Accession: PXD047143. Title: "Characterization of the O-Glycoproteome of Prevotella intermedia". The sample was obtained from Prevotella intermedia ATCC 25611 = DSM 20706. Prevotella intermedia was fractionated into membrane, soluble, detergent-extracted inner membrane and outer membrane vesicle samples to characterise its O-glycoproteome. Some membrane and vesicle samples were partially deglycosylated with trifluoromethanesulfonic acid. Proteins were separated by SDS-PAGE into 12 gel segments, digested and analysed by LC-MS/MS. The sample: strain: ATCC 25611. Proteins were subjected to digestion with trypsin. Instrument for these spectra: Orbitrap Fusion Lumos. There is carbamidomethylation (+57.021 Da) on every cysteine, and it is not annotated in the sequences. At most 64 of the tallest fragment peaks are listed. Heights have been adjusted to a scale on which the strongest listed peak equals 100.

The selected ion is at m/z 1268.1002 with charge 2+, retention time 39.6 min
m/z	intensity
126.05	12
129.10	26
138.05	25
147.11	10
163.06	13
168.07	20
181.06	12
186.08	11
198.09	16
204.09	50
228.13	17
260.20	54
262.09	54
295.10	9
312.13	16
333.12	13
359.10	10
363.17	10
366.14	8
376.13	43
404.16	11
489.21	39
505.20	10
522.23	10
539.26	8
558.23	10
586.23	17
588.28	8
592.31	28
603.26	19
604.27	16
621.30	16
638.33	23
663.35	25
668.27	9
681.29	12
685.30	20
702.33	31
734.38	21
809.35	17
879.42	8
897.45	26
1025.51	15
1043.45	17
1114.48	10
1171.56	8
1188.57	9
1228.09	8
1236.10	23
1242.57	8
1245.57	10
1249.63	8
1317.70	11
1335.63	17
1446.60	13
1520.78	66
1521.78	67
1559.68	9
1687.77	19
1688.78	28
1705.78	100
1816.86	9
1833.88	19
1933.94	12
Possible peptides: {"NM(ox)NLNVKPGTDFYQYAAGGW(diox)LK": 0.85}
Modifications: oxidation on M2 and dioxidation on W20; Formula: C114H167N29O35S; Error: -1.6 ppm; Backbone bonds with an ion: 15 of 21; Measured neutral mass: 2534.186 Da; Order not fixed by the main ion series: N1-M2, P8-D11, G18-W20
Peaks accounted for: 1705.78 y15; 262.09 b2; 260.20 y2; 376.13 b3; 489.21 b4; 702.33 b6; 1688.78 y15-17; 592.31 y5; 129.10 y1-18; 897.45 y8; 663.35 y6; 638.33 b6-64; 1236.10 precursor-64^2+; 734.38 y7; 685.30 b6-17; 1833.88 y16; 603.26 b5; 1687.77 y15-18; 586.23 b5-17; 228.13 int. NL; 1335.63 y11; 312.13 b3-64; 198.09 b2-64; 1025.51 y9; 333.12 int. GGW(diox); 681.29 int. PGTDFY; 404.16 int. AGGW(diox); 363.17 int. QYA; 147.11 y1; 359.10 b3-17; 1188.57 y10; 1816.86 y16-17; 539.26 b5-64